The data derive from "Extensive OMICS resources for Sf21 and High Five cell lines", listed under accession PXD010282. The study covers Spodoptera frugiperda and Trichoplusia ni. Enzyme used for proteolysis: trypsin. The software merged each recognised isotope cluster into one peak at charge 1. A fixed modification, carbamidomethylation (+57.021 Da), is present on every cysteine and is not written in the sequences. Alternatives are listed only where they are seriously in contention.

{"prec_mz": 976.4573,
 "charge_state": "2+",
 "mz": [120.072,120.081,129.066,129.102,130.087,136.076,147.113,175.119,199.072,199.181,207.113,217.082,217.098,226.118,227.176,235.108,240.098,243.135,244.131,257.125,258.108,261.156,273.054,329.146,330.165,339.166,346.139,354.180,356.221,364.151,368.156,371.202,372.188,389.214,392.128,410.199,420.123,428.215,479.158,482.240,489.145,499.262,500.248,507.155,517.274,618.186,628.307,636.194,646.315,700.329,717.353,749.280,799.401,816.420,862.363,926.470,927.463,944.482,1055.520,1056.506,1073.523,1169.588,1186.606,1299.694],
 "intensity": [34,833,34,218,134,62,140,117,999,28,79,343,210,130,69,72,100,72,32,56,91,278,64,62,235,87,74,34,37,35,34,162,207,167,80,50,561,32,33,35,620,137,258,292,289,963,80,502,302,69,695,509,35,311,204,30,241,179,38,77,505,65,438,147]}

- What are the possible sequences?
  1. CEFSELLEQVAEQQNK	high

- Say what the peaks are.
  120.081 immonium F; 129.102 y1-H2O; 130.087 y1-NH3; 147.113 y1; 199.072 SE-H2O internal; 199.181 LL-CO internal; 207.113 FS-CO internal; 217.082 SE internal; 217.098 FS-H2O internal; 227.176 LL internal; 235.108 FS internal; 240.098 EQ-H2O internal; 243.135 EL internal; 244.131 y2-NH3; 257.125 QQ internal; 258.108 EQ internal; 261.156 y2; 329.146 AEQ internal; 330.165 SEL internal; 346.139 EFS-H2O internal; 364.151 EFS internal; 371.202 y3-H2O; 372.188 y3-NH3; 389.214 y3; 428.215 EQVA internal; 499.262 y4-H2O; 500.248 y4-NH3; 517.274 y4; 628.307 y5-H2O; 646.315 y5; 700.329 y6-NH3; 717.353 y6; 799.401 y7-NH3; 816.420 y7; 926.470 y8-H2O; 927.463 y8-NH3; 944.482 y8; 1055.520 y9-H2O; 1056.506 y9-NH3; 1073.523 y9; 1169.588 y10-NH3; 1186.606 y10; 1299.694 y11